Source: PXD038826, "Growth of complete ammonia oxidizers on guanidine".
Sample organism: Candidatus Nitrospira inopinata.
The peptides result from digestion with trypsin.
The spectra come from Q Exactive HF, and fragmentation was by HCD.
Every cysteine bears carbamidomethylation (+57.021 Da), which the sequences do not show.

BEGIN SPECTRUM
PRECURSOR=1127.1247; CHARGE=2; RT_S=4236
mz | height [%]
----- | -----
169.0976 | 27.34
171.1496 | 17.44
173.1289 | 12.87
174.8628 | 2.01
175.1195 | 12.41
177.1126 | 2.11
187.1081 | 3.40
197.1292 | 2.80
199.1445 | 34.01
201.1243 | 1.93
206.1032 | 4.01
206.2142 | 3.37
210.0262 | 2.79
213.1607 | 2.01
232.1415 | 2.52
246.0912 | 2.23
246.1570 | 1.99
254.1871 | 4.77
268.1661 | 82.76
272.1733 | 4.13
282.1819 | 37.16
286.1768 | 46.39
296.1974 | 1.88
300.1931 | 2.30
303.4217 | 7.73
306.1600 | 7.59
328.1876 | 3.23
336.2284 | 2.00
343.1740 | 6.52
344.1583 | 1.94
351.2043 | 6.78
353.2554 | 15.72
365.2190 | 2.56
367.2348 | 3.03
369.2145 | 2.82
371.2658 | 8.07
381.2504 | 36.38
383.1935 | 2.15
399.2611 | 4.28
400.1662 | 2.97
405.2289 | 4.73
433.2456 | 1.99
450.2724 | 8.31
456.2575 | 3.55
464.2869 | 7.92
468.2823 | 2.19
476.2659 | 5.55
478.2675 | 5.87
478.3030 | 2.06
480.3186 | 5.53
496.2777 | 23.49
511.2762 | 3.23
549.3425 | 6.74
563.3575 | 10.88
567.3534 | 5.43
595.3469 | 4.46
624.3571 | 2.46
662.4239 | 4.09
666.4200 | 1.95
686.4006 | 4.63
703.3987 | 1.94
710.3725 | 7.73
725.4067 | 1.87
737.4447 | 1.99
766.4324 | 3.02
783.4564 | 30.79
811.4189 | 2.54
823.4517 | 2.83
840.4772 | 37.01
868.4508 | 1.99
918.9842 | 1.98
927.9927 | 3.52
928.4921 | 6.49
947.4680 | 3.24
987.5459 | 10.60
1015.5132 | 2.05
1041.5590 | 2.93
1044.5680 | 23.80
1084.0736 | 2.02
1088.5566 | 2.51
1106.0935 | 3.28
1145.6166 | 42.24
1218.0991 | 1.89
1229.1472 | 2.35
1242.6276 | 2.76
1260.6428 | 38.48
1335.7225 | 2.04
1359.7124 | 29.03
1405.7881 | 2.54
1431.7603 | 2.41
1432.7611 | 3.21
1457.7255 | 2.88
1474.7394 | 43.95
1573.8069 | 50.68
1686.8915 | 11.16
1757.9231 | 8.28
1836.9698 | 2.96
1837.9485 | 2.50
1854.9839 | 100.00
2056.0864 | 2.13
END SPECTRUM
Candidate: VVSIPAIVDVDTGFGPPLAVMR (confident)
Molecular formula: C103H169N25O29S
Calculated monoisotopic mass: 2252.2239 Da
Mass error: +4.9 ppm
Explained intensity: 82%
Protein match: Methylisocitrate lyase (prpB, A0A0S4KU05)
Explained peaks:
175.1195  y1
306.1600  y2
405.2289  y3
476.2659  y4
686.4006  y6
783.4564  y7
840.4772  y8
987.5459  y9
1044.5680  y10
1145.6166  y11
1260.6428  y12
1359.7124  y13
1474.7394  y14
1573.8069  y15
1686.8915  y16
1757.9231  y17
1854.9839  y18
927.9927  y18++
199.1445  b2
286.1768  b3
399.2611  b4
567.3534  b6
766.4324  y7-NH3
823.4517  y8-NH3
1242.6276  y12-H2O
1457.7255  y14-NH3
1836.9698  y18-H2O
1837.9485  y18-NH3
918.9842  y18-H2O++
268.1661  b3-H2O
381.2504  b4-H2O
478.3030  b5-H2O
549.3425  b6-H2O
662.4239  b7-H2O
171.1496  a2
371.2658  a4
169.0976  PA internal
173.1289  SI-CO internal
187.1081  VS internal
201.1243  SI internal
213.1607  IV internal
282.1819  IPA internal
300.1931  VSI internal
328.1876  IVD internal
365.2190  GPPL internal
369.2145  SIPA internal
496.2777  PAIVD internal
595.3469  PAIVDV internal
928.4921  y18++ M+1